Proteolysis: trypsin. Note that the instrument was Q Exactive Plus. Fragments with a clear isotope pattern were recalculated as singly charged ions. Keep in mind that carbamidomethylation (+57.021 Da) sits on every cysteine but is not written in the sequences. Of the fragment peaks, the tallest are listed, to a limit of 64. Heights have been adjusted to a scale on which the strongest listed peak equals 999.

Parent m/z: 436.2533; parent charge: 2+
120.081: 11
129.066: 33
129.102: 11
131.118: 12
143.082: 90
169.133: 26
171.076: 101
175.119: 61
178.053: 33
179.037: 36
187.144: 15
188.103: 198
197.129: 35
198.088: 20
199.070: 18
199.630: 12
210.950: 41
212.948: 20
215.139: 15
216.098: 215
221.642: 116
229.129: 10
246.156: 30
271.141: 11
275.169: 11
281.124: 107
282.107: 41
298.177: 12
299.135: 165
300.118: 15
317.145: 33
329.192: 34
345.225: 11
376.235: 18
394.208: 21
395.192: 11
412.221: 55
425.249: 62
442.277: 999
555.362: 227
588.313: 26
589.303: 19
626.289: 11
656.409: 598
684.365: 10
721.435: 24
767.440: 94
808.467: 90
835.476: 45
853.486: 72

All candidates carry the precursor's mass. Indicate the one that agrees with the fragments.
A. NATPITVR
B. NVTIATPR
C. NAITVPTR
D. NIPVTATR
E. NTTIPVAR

E. b and y ion matches: 1 for A, 1 for B, 1 for C, 1 for D and 9 for E.

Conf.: 0.99
Peak labels: internal PV-CO (169.133), y1 (175.119), internal TI-CO (187.144), a2 (188.103), internal PV (197.129), b2-H2O (198.088), b2-NH3 (199.070), internal TI (215.139), b2 (216.098), y4++ (221.642), y2-NH3 (229.129), y2 (246.156), b3-H2O (299.135), b3-NH3 (300.118), b3 (317.145), y3 (345.225), b4-H2O (412.221), y4-NH3 (425.249), y4 (442.277), y5 (555.362), y6 (656.409)